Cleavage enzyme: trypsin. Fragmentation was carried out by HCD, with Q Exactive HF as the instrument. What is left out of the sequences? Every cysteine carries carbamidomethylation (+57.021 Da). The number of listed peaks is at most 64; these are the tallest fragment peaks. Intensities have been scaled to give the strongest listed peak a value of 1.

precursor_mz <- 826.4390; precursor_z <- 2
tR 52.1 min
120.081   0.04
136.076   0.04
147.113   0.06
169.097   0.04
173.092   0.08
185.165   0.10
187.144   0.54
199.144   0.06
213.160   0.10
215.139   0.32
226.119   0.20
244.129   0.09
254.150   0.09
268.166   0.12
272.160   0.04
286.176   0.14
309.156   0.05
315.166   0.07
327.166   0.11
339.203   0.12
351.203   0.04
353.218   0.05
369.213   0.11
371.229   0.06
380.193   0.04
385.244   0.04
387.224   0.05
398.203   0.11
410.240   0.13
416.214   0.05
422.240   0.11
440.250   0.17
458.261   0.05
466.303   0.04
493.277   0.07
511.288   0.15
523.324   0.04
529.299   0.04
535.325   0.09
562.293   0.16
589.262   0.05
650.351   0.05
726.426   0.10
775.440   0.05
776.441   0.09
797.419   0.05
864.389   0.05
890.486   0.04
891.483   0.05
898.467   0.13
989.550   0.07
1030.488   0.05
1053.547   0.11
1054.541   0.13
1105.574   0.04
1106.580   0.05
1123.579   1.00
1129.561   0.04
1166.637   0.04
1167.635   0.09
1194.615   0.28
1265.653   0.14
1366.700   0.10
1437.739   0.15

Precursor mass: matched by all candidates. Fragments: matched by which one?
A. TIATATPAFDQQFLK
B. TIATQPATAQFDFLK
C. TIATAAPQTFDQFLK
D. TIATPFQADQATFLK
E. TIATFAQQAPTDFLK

C, i.e. TIATAAPQTFDQFLK. A count of matched b and y ions gives 10 for A, 8 for B, 16 for C, 7 for D and 7 for E.

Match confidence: 99%
Assignments: 120.081 [imm. F], 147.113 [y1], 169.097 [int. AP], 173.092 [int. AT], 187.144 [a2], 215.139 [b2], 226.119 [int. PQ], 244.129 [int. ATA], 268.166 [b3-H2O], 286.176 [b3], 309.156 [int. PQT-H2O], 315.166 [int. ATAA], 327.166 [int. PQT], 369.213 [b4-H2O], 387.224 [b4], 398.203 [int. APQT], 440.250 [b5-H2O], 458.261 [b5], 511.288 [b6-H2O], 529.299 [b6], 535.325 [y4], 562.293 [y9++], 589.262 [int. PQTFD], 650.351 [y5], 797.419 [y6], 898.467 [y7], 1105.574 [y9-H2O], 1106.580 [y9-H2O M+1], 1123.579 [y9], 1194.615 [y10], 1265.653 [y11], 1366.700 [y12], 1437.739 [y13]